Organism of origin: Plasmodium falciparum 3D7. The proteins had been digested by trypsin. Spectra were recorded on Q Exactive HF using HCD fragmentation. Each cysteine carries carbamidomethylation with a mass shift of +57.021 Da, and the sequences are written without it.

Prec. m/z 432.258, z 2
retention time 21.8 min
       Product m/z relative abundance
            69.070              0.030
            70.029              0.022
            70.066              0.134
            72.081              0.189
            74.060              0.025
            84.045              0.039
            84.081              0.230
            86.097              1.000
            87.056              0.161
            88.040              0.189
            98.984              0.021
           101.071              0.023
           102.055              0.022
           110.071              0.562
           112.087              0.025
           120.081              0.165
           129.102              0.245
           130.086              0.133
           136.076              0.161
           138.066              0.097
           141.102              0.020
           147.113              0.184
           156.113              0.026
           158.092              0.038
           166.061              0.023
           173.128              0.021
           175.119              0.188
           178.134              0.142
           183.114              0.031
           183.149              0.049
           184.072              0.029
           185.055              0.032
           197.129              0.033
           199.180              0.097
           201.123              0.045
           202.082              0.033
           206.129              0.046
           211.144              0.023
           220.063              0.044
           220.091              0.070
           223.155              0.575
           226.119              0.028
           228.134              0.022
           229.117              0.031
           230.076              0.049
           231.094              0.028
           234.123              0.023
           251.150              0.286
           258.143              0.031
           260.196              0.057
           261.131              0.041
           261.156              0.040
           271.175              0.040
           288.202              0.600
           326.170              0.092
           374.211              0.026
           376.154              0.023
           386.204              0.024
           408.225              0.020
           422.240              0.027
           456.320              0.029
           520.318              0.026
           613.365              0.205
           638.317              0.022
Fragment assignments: y1 +R 175.12 | y2 +I 288.20 | y5 +PID 613.37 | b2 +HL 251.15 | y1-NH3 158.09 | y2-NH3 271.18 | y3-NH3 386.20 | a2 223.16 | int LP-CO 183.15 | int ID-CO 201.12 | int LP 211.14 | int ID 229.12 | int PID 326.17 | imm P 70.07 | imm L/I 86.10 | imm D 88.04 | imm H 110.07 | imm R-NH3 112.09
Top hit: HLPIDIR [85%]; alternatively other [15%]
Mods: none
Calculated monoisotopic mass: 862.5025 Da
Share of listed intensity explained: 59%
Bonds covered: 3 of 6
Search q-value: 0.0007
Taxon: Plasmodium falciparum
Neutral mass: 862.501 Da
Order not shown by the fragments: H1-L2, P3-D5